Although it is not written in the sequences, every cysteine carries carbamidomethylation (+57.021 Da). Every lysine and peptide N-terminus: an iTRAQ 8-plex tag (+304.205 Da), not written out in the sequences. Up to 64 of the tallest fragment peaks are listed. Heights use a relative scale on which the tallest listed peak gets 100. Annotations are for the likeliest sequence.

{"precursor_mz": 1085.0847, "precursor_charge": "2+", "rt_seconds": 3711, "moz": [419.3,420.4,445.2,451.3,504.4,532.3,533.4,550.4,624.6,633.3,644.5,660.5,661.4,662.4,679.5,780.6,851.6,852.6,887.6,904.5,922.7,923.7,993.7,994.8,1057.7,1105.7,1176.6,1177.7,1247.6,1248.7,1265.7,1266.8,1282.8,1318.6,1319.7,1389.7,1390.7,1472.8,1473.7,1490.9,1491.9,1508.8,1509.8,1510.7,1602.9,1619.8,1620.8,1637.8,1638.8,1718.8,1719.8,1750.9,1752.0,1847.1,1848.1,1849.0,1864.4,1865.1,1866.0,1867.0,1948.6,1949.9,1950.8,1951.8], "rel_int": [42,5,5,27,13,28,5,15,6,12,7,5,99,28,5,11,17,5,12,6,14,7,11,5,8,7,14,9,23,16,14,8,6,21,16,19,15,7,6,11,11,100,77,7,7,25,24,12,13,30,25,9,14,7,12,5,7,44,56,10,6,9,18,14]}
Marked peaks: 451.3 = y1 | 550.4 = y2 | 679.5 = y3 | 780.6 = y4 | 851.6 = y5 | 922.7 = y6 | 993.7 = y7 | 1282.8 = y9 | 1508.8 = y11 | 1637.8 = y12 | 1750.9 = y13 | 419.3 = b1 | 532.3 = b2 | 661.4 = b3 | 887.6 = b5 | 1105.7 = b6 | 1176.6 = b7 | 1247.6 = b8 | 1318.6 = b9 | 1389.7 = b10 | 1619.8 = b12 | 1718.8 = b13 | 904.5 = y6-H2O | 1265.7 = y9-NH3 | 644.5 = b3-NH3 | 1472.8 = b11-H2O | 1602.9 = b12-NH3 | 504.4 = a2 | 633.3 = a3 | 1490.9 = b11 or y11-H2O | 420.4 = b1 13C | 852.6 = y5 13C | 923.7 = y6 13C | 994.8 = y7 13C | 1177.7 = b7 13C | 1248.7 = b8 13C | 1266.8 = y9-NH3 13C | 1319.7 = b9 13C | 1390.7 = b10 13C | 1509.8 = y11 13C | 1638.8 = y12 13C | 1719.8 = b13 13C
Rank 1: NLEPEW[Dioxidation]AAAATEVK [probable]
Modified residues: dioxidation on W6
Elemental formula: C82[13C]14H153N23[15N]2O31
Precursor mass error: -1.2 ppm
Source protein: Protein disulfide-isomerase A6 (Pdia6, Q63081)
Protein positions: 195-208
Measured neutral mass: 2168.155 Da
Order taken from the database: P4-E5

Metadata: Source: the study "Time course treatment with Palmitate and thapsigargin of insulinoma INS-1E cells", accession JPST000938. Sample source (organism): Rattus rattus. Experimental condition: material: INS-1E insulinoma cells; strain: INS-1E. Proteins were proteolysed with trypsin. Fragmentation: CID; instrument: LTQ Orbitrap Velos. Fragments were measured at unit resolution, so match them within 0.5 m/z.